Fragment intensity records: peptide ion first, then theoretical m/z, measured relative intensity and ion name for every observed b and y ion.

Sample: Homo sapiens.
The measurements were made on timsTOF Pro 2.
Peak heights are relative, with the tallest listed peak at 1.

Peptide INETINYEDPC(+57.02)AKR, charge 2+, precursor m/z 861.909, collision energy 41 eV
303.214 [0.761] [y2+]
357.177 [0.815] [b3+]
374.251 [0.837] [y3+]
458.225 [0.674] [b4+]
534.282 [0.609] [y4+]
571.309 [0.793] [b5+]
631.334 [1.000] [y5+]
685.352 [0.543] [b6+]
746.361 [0.826] [y6+]
875.404 [0.783] [y7+]
977.457 [0.098] [b8+]
1038.467 [0.533] [y8+]
1092.484 [0.228] [b9+]
1152.510 [0.696] [y9+]
1265.594 [0.098] [y10+]

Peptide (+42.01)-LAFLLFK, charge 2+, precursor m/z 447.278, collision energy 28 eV
294.181 [0.704] [y2+]
374.207 [1.000] [b3+]
407.265 [0.951] [y3+]
487.292 [0.753] [b4+]
520.349 [0.679] [y4+]
600.376 [0.531] [b5+]
667.418 [0.691] [y5+]

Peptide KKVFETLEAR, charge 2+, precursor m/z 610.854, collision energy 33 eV
257.197 [0.257] [b2+]
356.266 [0.341] [b3+]
503.334 [0.295] [b4+]
589.330 [0.410] [y5+]
718.373 [0.326] [y6+]
733.424 [0.360] [b6+]
865.441 [1.000] [y7+]
964.510 [0.625] [y8+]
1046.588 [0.230] [b9+]
1092.605 [0.176] [y9+]

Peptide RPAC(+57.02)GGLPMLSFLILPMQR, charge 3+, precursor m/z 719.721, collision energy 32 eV
405.208 [0.542] [b8++]
531.271 [0.744] [y4+]
599.272 [0.274] [b6+]
644.320 [1.000] [b12++]
644.355 [0.530] [y5+]
700.862 [0.518] [b13++]
757.439 [0.488] [y6+]
813.947 [0.555] [b15++]
862.473 [0.421] [b16++]
870.523 [0.427] [y7+]
940.449 [0.317] [b9+]
1017.591 [0.317] [y8+]
1053.533 [0.524] [b10+]
1104.623 [0.256] [y9+]
1140.565 [0.354] [b11+]

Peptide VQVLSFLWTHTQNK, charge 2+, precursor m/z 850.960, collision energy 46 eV
389.214 [0.735] [y3+]
440.287 [0.824] [b4+]
627.321 [0.588] [y5+]
728.369 [0.461] [y6+]
787.471 [0.598] [b7+]
914.448 [0.520] [y7+]
1027.532 [0.216] [y8+]
1261.632 [1.000] [y10+]
1473.785 [0.480] [y12+]

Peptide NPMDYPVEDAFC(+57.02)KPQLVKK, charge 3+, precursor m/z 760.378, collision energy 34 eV
343.143 [0.547] [b3+]
458.170 [0.709] [b4+]
621.234 [0.817] [b5+]
667.368 [0.635] [y11++]
712.472 [0.277] [y6+]
817.355 [0.223] [b7+]
829.950 [0.459] [y14++]
840.567 [0.236] [y7+]
911.482 [0.595] [y15++]
968.995 [1.000] [y16++]
1000.597 [0.250] [y8+]
1034.516 [0.466] [y17++]
1061.424 [0.061] [b9+]
1279.530 [0.514] [b11+]

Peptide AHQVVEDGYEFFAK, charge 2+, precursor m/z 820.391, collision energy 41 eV
337.162 [0.188] [b3+]
436.230 [1.000] [b4+]
535.299 [0.214] [b5+]
641.329 [0.376] [y5+]
664.341 [0.496] [b6+]
861.414 [0.590] [y7+]
976.441 [0.470] [y8+]
1105.484 [0.265] [y9+]
1128.496 [0.547] [b10+]
1204.552 [0.778] [y10+]
1275.564 [0.256] [b11+]
1431.679 [0.453] [y12+]
1493.670 [0.248] [b13+]

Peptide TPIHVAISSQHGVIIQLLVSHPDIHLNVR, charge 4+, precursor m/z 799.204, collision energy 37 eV
449.251 [0.348] [b4+]
482.272 [0.629] [y8++]
548.319 [0.439] [b5+]
586.315 [0.091] [b11++]
614.825 [0.362] [b12++]
643.852 [0.375] [y11++]
664.359 [1.000] [b13++]
700.394 [0.231] [y12++]
720.902 [0.186] [b14++]
756.936 [0.353] [y13++]
819.472 [0.330] [b8+]
841.473 [0.547] [b16++]
866.484 [0.597] [y7+]
877.507 [0.398] [y15++]
898.015 [0.389] [b17++]
934.049 [0.385] [y16++]
954.557 [0.109] [b18++]
963.537 [0.918] [y8+]
983.583 [0.403] [y17++]
1004.091 [0.330] [b19++]
1012.094 [0.357] [y18++]
1047.607 [0.511] [b20++]
1080.624 [0.484] [y19++]
1100.596 [0.375] [y9+]
1188.169 [0.281] [y21++]
1222.176 [0.041] [b23++]
1286.696 [0.231] [y11+]
1440.796 [0.308] [b14+]

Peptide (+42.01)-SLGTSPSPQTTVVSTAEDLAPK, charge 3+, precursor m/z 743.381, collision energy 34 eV
272.160 [0.550] [y5++]
315.203 [0.879] [y3+]
615.832 [1.000] [y12++]
743.393 [0.990] [y7+]
822.428 [0.571] [y16++]
870.954 [0.456] [y17++]
993.505 [0.764] [y20++]
1030.542 [0.251] [y10+]
1230.658 [0.738] [y12+]

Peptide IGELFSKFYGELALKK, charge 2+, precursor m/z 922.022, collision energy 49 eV
300.155 [1.000] [b3+]
413.239 [0.460] [b4+]
921.540 [0.360] [y8+]
922.503 [0.969] [b8+]
1196.704 [0.137] [y10+]
1271.631 [0.062] [b11+]
1283.736 [0.522] [y11+]
1430.804 [0.323] [y12+]

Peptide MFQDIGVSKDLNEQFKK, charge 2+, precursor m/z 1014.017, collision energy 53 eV
407.175 [0.915] [b3+]
522.202 [0.732] [b4+]
635.286 [0.671] [b5+]
692.307 [0.219] [b6+]
791.376 [0.805] [b7+]
793.420 [0.500] [y6+]
878.408 [0.537] [b8+]
1236.658 [0.366] [y10+]
1335.727 [1.000] [y11+]
1392.748 [0.134] [y12+]